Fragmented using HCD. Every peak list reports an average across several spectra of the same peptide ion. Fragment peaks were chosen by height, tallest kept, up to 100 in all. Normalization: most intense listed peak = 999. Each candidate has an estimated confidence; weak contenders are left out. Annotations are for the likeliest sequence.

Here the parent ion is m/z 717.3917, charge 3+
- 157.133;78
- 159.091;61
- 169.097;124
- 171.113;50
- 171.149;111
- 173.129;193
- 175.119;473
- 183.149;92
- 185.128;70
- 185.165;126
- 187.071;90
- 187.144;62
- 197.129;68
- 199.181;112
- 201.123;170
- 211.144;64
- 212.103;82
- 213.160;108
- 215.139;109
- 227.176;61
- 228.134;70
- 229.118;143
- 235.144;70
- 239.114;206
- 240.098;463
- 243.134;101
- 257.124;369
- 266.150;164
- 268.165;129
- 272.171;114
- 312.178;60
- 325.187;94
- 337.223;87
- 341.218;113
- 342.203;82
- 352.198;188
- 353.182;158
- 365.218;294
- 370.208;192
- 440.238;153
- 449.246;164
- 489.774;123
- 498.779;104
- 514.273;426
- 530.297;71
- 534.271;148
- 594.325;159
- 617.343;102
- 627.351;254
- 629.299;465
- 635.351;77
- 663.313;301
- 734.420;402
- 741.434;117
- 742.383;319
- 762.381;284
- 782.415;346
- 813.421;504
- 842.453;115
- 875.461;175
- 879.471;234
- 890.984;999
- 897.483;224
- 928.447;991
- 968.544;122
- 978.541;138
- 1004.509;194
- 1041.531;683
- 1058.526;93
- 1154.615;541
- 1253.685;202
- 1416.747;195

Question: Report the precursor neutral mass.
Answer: The expression (m/z − 1.00728) × 3 evaluates to 2149.153 Da.

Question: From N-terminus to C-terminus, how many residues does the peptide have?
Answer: A total of 19 residues.

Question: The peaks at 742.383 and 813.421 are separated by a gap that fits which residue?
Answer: The spacing of 71.038 matches alanine (A), whose residue mass is 71.037.

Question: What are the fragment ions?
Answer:
y1 +R	175.119
y2 +H	312.178
y4 +TT	514.273
y5 +D	629.299
y6 +I	742.383
y7 +A	813.421
y8 +D	928.447
y9 +I	1041.531
y10 +L	1154.615
y11 +V	1253.685
y11 2+	627.351
y12 +Y	1416.747
y15 2+ +PAV	842.453
y16 2+ +P	890.984
y16 3+	594.325
b2 +QQ	257.124
b3 +L	370.208
b6 +PPA	635.351
b7 +V	734.420
b8 +Y	897.483
b2-H2O	239.114
b2-NH3	240.098
b3-H2O	352.198
b3-NH3	353.182
b4-H2O	449.246
b6-H2O	617.343
b8-H2O	879.471
b9-H2O	978.541
int AI-CO	157.133
int PA	169.097
int AV	171.113
int LP-CO	183.149
int AI	185.128
int VL-CO	185.165
int DA	187.071
int LI-CO	199.181
int ID-CO	201.123
int LP	211.144
int VL	213.160
int LI	227.176
int ID	229.118
int PPA	266.150
int PAV	268.165
int LID	342.203
int PPAV	365.218
int PAVYV	530.297

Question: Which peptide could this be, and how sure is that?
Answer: {"QQLPPAVYVLIDAIDTTHR": "99%"}